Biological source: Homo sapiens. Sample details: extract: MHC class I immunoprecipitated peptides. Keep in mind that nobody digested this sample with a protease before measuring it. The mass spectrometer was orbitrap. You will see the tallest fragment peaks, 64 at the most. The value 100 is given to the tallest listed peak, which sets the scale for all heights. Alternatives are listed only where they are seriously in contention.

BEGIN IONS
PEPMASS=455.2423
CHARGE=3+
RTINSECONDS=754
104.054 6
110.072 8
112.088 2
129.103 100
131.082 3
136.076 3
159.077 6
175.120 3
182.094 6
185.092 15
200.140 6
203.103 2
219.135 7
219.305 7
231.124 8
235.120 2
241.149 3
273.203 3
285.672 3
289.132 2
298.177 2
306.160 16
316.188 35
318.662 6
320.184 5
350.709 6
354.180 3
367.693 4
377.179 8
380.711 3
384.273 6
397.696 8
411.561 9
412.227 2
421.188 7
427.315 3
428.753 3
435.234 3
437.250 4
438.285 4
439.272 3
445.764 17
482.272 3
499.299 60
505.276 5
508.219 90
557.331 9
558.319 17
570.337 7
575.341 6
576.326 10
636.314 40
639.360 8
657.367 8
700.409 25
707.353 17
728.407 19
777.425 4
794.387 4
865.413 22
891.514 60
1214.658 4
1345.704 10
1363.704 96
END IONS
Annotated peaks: y2 = 306.16, y3 = 421.19, y4 = 508.22, y5 = 636.31, y5 2+ = 318.66, y6 = 707.35, y6 2+ = 354.18, y7 = 794.39, y7 2+ = 397.70, y8 = 865.41, b3 = 384.27, b4 = 499.30, b5 = 570.34, b5 2+ = 285.67, b6 = 657.37, b7 = 728.41, b8 2+ = 428.75, b11 = 1214.66, y2-NH3 = 289.13, b4-NH3 = 482.27, b4-H2O 2+ = 241.15, b6-H2O = 639.36, b6-H2O 2+ = 320.18, a7 = 700.41, AS-CO internal = 131.08, AS internal = 159.08, AK internal = 200.14, Imm-M = 104.05, Imm-R-NH3 = 112.09
Interpretation: RVKDASAKSDRM (0.99)
PTMs: none
Chemical formula: C54H98N20O19S
Monoisotopic mass: 1362.7038 Da
Explained intensity: 45%
Taxon: Homo sapiens
Observed mass: 1362.705 Da
Stretches of unproven order: R1-K3